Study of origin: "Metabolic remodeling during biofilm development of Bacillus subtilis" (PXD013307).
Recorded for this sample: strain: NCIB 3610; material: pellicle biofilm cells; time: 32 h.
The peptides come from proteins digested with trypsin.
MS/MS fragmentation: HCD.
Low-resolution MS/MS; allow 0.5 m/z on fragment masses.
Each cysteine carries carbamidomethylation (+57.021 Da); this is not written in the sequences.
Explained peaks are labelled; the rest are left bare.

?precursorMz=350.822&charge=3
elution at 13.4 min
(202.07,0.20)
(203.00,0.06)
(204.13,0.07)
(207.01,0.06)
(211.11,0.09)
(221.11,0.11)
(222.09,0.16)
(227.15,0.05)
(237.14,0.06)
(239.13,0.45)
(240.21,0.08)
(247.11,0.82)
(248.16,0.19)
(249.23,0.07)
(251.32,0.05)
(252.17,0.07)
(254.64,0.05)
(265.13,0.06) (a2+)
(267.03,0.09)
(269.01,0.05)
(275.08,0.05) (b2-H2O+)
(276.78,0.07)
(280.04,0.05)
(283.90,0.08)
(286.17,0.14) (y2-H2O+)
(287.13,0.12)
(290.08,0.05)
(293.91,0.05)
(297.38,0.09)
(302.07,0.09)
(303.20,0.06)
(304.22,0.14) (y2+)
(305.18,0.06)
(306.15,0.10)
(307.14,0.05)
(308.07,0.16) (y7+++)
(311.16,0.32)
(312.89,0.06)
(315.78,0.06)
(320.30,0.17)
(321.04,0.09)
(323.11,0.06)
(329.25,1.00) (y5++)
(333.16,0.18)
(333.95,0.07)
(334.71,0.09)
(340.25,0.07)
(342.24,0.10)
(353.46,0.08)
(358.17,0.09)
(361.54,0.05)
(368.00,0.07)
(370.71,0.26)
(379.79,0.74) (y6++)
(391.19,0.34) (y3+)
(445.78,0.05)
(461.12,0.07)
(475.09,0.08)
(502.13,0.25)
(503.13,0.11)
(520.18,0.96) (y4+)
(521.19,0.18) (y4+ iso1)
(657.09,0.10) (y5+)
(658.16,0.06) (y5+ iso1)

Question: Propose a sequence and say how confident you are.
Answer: EYTHESER
P(correct): 0.99